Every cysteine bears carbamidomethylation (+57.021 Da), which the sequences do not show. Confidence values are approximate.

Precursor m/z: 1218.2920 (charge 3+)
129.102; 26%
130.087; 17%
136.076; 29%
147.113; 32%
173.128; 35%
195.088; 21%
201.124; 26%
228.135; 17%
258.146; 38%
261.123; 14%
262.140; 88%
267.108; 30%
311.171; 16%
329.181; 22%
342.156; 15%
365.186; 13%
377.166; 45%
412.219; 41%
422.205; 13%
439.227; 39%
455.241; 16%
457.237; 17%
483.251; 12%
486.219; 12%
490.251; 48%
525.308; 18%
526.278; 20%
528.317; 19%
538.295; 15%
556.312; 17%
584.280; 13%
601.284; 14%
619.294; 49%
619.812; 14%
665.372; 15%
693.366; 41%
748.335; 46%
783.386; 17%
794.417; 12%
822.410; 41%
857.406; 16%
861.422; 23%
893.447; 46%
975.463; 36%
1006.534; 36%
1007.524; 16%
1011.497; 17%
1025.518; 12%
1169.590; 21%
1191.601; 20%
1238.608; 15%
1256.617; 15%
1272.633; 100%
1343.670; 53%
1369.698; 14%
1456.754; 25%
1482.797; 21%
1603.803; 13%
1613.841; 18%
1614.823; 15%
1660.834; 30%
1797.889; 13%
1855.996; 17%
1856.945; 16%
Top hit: SLGAAGVHEAIYSLLMLEHGFIAPSINIEELDDK
Confidence in the match: very strong
Modifications: none
Monoisotopic mass: 3651.8494 Da
Precursor mass error: +1.3 ppm
Backbone bonds with an ion: 28 of 33
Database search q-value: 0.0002
Protein: 3-oxoacyl-[acyl-carrier-protein] synthase 1 (fabB, B4EZG2)
Protein's organism: Proteus mirabilis
Neutral mass: 3651.854 Da
Cleavage: one end was not made by the enzyme
Order not shown by the fragments: S1-L2, A5-G6, L17-E18, P24-I26
Fragment assignments: 129.102 (y1-H2O+); 130.087 (y1-NH3+); 136.076 (Y immonium); 147.113 (y1+); 173.128 (a2+); 195.088 (int(HG)); 201.124 (b2+); 228.135 (int(IN)); 258.146 (b3+); 262.140 (y2+); 267.108 (int(HE)); 311.171 (b4-H2O+); 329.181 (b4+); 342.156 (int(HGF)); 377.166 (y3+); 412.219 (int(PSIN)); 422.205 (y7-H2O++); 439.227 (b6-H2O+); 455.241 (int(HGFI)); 457.237 (b6+); 486.219 (int(NIEE)); 490.251 (y4+); 528.317 (a7+); 538.295 (b7-H2O+); 556.312 (b7+); 601.284 (y5-H2O+); 619.294 (y5+); 619.812 (b13-H2O++); 665.372 (a8+); 693.366 (b8+); 748.335 (y6+); 794.417 (a9+); 822.410 (b9+); 861.422 (y7+); 893.447 (b10+); 975.463 (y8+); 1006.534 (b11+); 1025.518 (b20++); 1169.590 (b12+); 1238.608 (b13-H2O+); 1256.617 (b13+); 1272.633 (y11+); 1343.670 (y12+); 1369.698 (b14+); 1456.754 (y13+); 1482.797 (b15+); 1603.803 (y14+); 1613.841 (b16+); 1660.834 (y15+); 1797.889 (y16+)

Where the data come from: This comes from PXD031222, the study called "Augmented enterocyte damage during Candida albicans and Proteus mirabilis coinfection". The study covers Candida albicans and Proteus mirabilis HI4320. enzyme=trypsin. The data come from Q Exactive HF.